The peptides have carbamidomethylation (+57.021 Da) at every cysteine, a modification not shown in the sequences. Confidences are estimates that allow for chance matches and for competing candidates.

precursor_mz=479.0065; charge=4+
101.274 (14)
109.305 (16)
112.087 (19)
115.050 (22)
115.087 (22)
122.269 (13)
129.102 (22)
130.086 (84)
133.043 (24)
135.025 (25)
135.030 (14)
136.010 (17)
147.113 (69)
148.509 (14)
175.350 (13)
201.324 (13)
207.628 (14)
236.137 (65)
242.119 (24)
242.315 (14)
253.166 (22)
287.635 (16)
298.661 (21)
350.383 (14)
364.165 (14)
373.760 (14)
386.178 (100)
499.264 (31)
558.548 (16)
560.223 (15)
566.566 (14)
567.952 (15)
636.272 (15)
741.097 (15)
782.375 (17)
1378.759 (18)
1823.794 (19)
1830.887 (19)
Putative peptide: GGDRIPADLRIISANGCK (confidence 0.90)
PTMs: only the fixed ones
Theoretical neutral mass: 1911.9949 Da
Cleavages seen: 8 of 17
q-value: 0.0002
Protein match: Sodium/potassium-transporting ATPase subunit alpha-1 (Atp1a1, Q8VDN2)
Protein's organism: Mus musculus
Peak assignments:
101.274 (14) = unknown
109.305 (16) = unknown
112.087 (19) = R-NH3 immonium
115.050 (22) = b(2)
115.087 (22) = unknown
122.269 (13) = unknown
129.102 (22) = y(1)-H2O
130.086 (84) = y(1)-NH3
133.043 (24) = C(cam) immonium
135.025 (25) = unknown
135.030 (14) = unknown
136.010 (17) = unknown
147.113 (69) = y(1)
148.509 (14) = unknown
175.350 (13) = unknown
201.324 (13) = unknown
207.628 (14) = unknown
236.137 (65) = unknown
242.119 (24) = unknown
242.315 (14) = unknown
253.166 (22) = unknown
287.635 (16) = unknown
298.661 (21) = b(6)^2
350.383 (14) = unknown
364.165 (14) = y(3)
373.760 (14) = unknown
386.178 (100) = b(4)
499.264 (31) = b(5)
558.548 (16) = unknown
560.223 (15) = unknown
566.566 (14) = unknown
567.952 (15) = unknown
636.272 (15) = y(6)
741.097 (15) = unknown
782.375 (17) = b(8)
1378.759 (18) = unknown
1823.794 (19) = unknown
1830.887 (19) = unknown

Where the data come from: The sample under study is from Mus musculus. Sample conditions: fraction: SAX fraction pH 11. The peptides result from digestion with trypsin. Which fragmentation method? HCD.